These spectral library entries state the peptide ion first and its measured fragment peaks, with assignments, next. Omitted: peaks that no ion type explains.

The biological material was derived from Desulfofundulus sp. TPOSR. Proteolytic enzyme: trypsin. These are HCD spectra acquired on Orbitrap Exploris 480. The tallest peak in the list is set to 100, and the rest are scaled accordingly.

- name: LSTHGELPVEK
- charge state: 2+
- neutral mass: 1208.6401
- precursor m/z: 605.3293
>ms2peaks
(771.427;100) <y7>
(454.747;96) <y8++>
(738.380;79) <b7>
(472.278;63) <y4>
(147.113;54) <y1>
(548.787;54) <y10++>
(505.271;49) <y9++>
(625.297;47) <b6>
(276.156;44) <y2>
(258.146;44) <y2-H2O>
(129.103;37) <y1-H2O>
(110.072;37) <imm. H>
(934.503;33) <b9>
(908.487;30) <y8>
(130.087;26) <y1-NH3>
(596.325;25) <parent-H2O++>
(496.263;25) <y9-H2O++>
(418.221;21) <b8++>
(585.361;20) <y5>
(1063.547;18) <b10>
(411.235;18) <a4>
(439.231;17) <b4>
(102.055;16) <imm. E>
(1009.531;13) <y9>
(239.115;13) <int. TH>
(710.384;11) <a7>
(714.405;11) <y6>
(720.368;10) <b7-H2O>
(835.431;10) <b8>
(201.124;10) <b2>
(437.215;9) <int. HGEL>
(173.129;9) <a2>
Match confidence: 0.99

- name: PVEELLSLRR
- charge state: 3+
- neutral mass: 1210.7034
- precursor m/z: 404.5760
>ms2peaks
(508.300;100) <y8++>
(557.835;100) <y9++>
(169.134;41) <a2>
(443.778;17) <y7++>
(499.296;15) <y8-H2O++>
(379.258;13) <y6++>
(175.120;13) <y1>
(514.310;12) <y4-NH3>
(197.130;9) <b2>
(627.394;8) <y5-NH3>
(259.093;6) <int. EE>
(531.339;5) <y4>
(229.118;5) <int. VE>
(869.521;5) <y7-NH3>
(358.163;4) <int. VEE>
(201.125;3) <int. LS>
(644.422;3) <y5>
(372.178;3) <int. EEL>
(354.167;3) <int. EEL-H2O>
(112.088;3) <imm. R-NH3>
(322.714;3) <y5++>
(434.775;3) <y7-H2O++>
(548.830;2) <y9-H2O++>
(231.100;2) <int. EE-CO>
(886.557;2) <y7>
(455.216;2) <b4>
(326.173;2) <b3>
(757.503;2) <y6>
(314.198;1) <y2-NH3>
Match confidence: 0.99